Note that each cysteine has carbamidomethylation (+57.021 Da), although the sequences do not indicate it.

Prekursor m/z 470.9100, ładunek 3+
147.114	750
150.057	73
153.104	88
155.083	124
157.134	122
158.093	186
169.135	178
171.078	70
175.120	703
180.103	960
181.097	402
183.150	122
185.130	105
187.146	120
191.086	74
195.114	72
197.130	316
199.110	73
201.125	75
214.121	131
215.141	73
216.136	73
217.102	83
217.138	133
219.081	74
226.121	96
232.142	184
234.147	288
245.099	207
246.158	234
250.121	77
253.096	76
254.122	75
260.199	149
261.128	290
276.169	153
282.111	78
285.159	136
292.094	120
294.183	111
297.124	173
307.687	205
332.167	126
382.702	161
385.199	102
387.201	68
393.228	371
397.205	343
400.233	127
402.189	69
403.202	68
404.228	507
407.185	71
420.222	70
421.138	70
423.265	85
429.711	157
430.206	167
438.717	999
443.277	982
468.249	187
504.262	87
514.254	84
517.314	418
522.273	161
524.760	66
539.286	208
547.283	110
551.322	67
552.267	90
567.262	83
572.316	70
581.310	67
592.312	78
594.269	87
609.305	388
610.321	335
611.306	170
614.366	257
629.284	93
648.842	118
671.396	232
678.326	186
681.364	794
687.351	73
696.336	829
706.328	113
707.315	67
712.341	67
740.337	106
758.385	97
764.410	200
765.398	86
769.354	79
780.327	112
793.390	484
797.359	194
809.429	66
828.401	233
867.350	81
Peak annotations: 158.093 y1-17, 175.120 y1, 276.169 y2, 307.687 y5^2, 385.199 b3, 387.201 y3-17, 404.228 y3, 517.314 y4, 594.269 b5-17, 614.366 y5, 648.842 y11^2, 712.341 a6, 740.337 b6, 780.327 b7-17, 797.359 b7
First choice: NNRPEEGPLQTR
Probability correct: 99%
Lower-ranked matches: none found
Modified residues: none | Theoretical neutral mass: 1409.7011 Da | Precursor error: +5.0 ppm | Bonds covered: 8 of 11 | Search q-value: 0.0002 | Protein match: Clathrin heavy chain (100233163, B7XFU6) | Residues: 578-589 | Organism: Bombyx mori | Observed mass: 1409.708 Da | Residues whose order the peaks leave open: N2-R3, P4-E6
Likely co-fragmented peptide: IM[Oxidation]AAAAYSK [z=2] - 147.114 y1, 234.147 y2, 261.128 b2, 332.167 b3, 403.202 b4, 468.249 y4, 539.286 y5, 610.321 y6, 681.364 y7, 828.401 y8

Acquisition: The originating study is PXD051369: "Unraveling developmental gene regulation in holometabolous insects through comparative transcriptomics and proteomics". Species: Bombyx mori. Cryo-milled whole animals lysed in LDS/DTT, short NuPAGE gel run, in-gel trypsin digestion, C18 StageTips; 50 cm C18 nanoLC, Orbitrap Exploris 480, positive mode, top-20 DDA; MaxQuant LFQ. Sample conditions: material: whole animal; time: egg, freshly laid (white); stage: egg. Digested with trypsin. The measurements used Orbitrap Exploris 480 as the mass spectrometer and HCD for fragmentation.